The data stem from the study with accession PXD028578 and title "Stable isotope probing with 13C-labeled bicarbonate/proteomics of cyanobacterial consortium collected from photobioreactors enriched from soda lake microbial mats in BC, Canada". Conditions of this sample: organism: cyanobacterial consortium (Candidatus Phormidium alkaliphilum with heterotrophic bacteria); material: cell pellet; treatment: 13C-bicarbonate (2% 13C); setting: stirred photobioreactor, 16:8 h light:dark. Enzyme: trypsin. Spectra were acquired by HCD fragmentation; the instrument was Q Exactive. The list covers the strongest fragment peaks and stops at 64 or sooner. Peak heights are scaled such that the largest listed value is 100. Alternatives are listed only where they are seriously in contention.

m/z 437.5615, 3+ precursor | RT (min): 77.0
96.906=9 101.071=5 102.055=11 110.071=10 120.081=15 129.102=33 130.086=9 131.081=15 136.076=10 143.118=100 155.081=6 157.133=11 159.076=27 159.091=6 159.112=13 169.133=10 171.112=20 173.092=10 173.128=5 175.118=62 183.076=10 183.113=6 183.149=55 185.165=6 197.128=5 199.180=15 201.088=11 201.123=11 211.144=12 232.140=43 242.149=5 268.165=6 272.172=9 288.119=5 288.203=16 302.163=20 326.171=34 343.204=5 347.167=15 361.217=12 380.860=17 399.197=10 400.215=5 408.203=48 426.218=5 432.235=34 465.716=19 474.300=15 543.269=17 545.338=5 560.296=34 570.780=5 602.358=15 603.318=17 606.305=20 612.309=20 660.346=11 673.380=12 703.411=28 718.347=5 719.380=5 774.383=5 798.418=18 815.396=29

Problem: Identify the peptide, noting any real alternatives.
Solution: GIPLDPDGAKDGR [near certain, 99%]

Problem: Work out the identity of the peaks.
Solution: y1 (175.118); y2 (232.140); y3 (347.167); y6 (603.318); y6++ (302.163); y7 (718.347); y8 (815.396); y8++ (408.203); y9++ (465.716); y11++ (570.780); y11+++ (380.860); b2 (171.112); b3 (268.165); y8-H2O++ (399.197); a2 (143.118); PLD internal (326.171)